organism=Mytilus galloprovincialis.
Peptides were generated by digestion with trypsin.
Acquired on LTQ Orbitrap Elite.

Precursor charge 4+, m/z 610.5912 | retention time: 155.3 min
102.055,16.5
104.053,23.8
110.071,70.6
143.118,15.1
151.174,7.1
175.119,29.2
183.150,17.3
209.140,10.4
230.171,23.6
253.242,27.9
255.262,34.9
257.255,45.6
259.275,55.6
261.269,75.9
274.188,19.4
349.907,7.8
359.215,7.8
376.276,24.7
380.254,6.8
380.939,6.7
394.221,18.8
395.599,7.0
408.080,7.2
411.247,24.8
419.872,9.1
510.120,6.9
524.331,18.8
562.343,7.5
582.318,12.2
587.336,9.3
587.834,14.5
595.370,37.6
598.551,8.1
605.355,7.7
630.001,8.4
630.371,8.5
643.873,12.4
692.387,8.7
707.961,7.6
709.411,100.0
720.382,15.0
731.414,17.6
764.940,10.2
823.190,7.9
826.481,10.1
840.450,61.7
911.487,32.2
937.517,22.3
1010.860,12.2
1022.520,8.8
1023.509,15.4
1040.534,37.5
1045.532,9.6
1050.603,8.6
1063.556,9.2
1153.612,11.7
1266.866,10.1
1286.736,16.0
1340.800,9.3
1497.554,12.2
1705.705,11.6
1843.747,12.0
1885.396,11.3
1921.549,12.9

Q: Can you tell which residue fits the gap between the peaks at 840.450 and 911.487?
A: The gap amounts to 71.037; the matching residue is alanine (A) at residue mass 71.037.

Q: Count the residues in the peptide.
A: Residue count: 17.

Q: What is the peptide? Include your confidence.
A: [+229.1629]-EEK[+229.1629]EQALIEAMNAIHVR, almost certain

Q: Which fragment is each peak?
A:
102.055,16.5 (imm E)
104.053,23.8 (imm M)
110.071,70.6 (imm H)
143.118,15.1 (unassigned)
151.174,7.1 (unassigned)
175.119,29.2 (y1)
183.150,17.3 (unassigned)
209.140,10.4 (unassigned)
230.171,23.6 (cleaved tag)
253.242,27.9 (unassigned)
255.262,34.9 (unassigned)
257.255,45.6 (unassigned)
259.275,55.6 (unassigned)
261.269,75.9 (unassigned)
274.188,19.4 (y2)
349.907,7.8 (unassigned)
359.215,7.8 (b1)
376.276,24.7 (unassigned)
380.254,6.8 (unassigned)
380.939,6.7 (unassigned)
394.221,18.8 (y3-NH3)
395.599,7.0 (unassigned)
408.080,7.2 (unassigned)
411.247,24.8 (y3)
419.872,9.1 (unassigned)
510.120,6.9 (unassigned)
524.331,18.8 (y4)
562.343,7.5 (unassigned)
582.318,12.2 (unassigned)
587.336,9.3 (b6++)
587.834,14.5 (unassigned)
595.370,37.6 (y5)
598.551,8.1 (unassigned)
605.355,7.7 (unassigned)
630.001,8.4 (unassigned)
630.371,8.5 (unassigned)
643.873,12.4 (b7++)
692.387,8.7 (y6-NH3)
707.961,7.6 (unassigned)
709.411,100.0 (y6)
720.382,15.0 (unassigned)
731.414,17.6 (unassigned)
764.940,10.2 (b9++)
823.190,7.9 (unassigned)
826.481,10.1 (unassigned)
840.450,61.7 (y7)
911.487,32.2 (y8)
937.517,22.3 (unassigned)
1010.860,12.2 (unassigned)
1022.520,8.8 (y9-H2O)
1023.509,15.4 (y9-NH3)
1040.534,37.5 (y9)
1045.532,9.6 (unassigned)
1050.603,8.6 (unassigned)
1063.556,9.2 (unassigned)
1153.612,11.7 (y10)
1266.866,10.1 (unassigned)
1286.736,16.0 (b7)
1340.800,9.3 (unassigned)
1497.554,12.2 (unassigned)
1705.705,11.6 (unassigned)
1843.747,12.0 (unassigned)
1885.396,11.3 (unassigned)
1921.549,12.9 (unassigned)

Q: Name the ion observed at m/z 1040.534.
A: m/z 1040.534 is assigned as y9, that is, the last 9 residues (EAMNAIHVR), charge 1+.

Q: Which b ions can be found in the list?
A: b1, b6, b7 and b9.

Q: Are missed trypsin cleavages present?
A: The count is 1, after K3.

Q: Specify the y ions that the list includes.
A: y1, y2, y3, y4, y5, y6, y7, y8, y9 and y10.